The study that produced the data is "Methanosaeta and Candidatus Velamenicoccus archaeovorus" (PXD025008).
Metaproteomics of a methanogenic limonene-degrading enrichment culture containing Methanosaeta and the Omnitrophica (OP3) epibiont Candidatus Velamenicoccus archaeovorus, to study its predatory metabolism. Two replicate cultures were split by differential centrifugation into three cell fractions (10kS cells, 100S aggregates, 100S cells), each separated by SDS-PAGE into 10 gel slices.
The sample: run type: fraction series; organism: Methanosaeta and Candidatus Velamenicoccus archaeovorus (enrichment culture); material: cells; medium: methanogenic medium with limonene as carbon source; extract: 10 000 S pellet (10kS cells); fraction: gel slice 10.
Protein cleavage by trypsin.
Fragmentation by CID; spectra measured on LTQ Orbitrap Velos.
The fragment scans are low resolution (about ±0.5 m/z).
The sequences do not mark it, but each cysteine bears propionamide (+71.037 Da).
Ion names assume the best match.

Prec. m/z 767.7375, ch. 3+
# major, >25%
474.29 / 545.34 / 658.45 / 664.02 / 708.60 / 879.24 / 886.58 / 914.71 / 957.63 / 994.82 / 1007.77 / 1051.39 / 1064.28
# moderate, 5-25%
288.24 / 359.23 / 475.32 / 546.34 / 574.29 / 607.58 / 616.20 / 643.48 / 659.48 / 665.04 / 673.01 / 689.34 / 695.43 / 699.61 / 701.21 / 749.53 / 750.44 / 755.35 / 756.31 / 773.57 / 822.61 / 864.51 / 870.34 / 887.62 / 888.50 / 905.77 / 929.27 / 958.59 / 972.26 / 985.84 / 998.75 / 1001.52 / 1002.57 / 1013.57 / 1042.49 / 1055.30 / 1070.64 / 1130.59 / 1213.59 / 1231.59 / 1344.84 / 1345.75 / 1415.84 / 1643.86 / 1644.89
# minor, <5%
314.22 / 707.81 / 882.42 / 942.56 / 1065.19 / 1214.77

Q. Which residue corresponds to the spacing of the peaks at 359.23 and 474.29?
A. It works out to 115.06, which fits aspartate (D) (residue mass 115.03).

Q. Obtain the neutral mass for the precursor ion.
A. Applying (m/z − 1.00728) × 3 yields 2300.191 Da.

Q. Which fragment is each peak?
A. 288.24 [y2 +LR] | 359.23 [y3 +A] | 474.29 [y4 +D] | 545.34 [y5 +A] | 658.45 [y6 +I] | 773.57 [y7 +D] | 886.58 [y8 +L] | 957.63 [y9 +A] | 1070.64 [y10 +L] | 864.51 [y16^2] | 929.27 [y17^2 +E] | 994.82 [y18^2 +M] | 1051.39 [y19^2 +I] | 314.22 [b3 +SLI] | 574.29 [b5 +ME] | 689.34 [b6 +D] | 1001.52 [b9 +AQI] | 1130.59 [b10 +E] | 1231.59 [b11 +T] | 616.20 [b11^2] | 1344.84 [b12 +L] | 673.01 [b12^2] | 1415.84 [b13 +A] | 708.60 [b13^2] | 1643.86 [b15 +LD] | 822.61 [b15^2] | 879.24 [b16^2 +I] | 914.71 [b17^2 +A] | 972.26 [b18^2 +D] | 1007.77 [b19^2 +A] | 1064.28 [b20^2 +L] | 755.35 [y7-H2O] | 1213.59 [b11-H2O] | 607.58 [b11-H2O^2] | 664.02 [b12-H2O^2] | 699.61 [b13-H2O^2] | 905.77 [b17-H2O^2] | 998.75 [b19-H2O^2] | 1055.30 [b20-H2O^2] | 475.32 [y4 iso1] | 546.34 [y5 iso1] | 659.48 [y6 iso1] | 887.62 [y8 iso1] | 958.59 [y9 iso1] | 1002.57 [b9 iso1] | 1214.77 [b11-H2O iso1] | 1345.75 [b12 iso1] | 1644.89 [b15 iso1]

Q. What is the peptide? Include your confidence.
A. SLIMEDAQIETLALDIADALR
Reliability: high
Other candidates: none

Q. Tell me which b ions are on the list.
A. b3, b5, b6, b9, b10, b11, b12, b13, b15, b16, b17, b18, b19 and b20.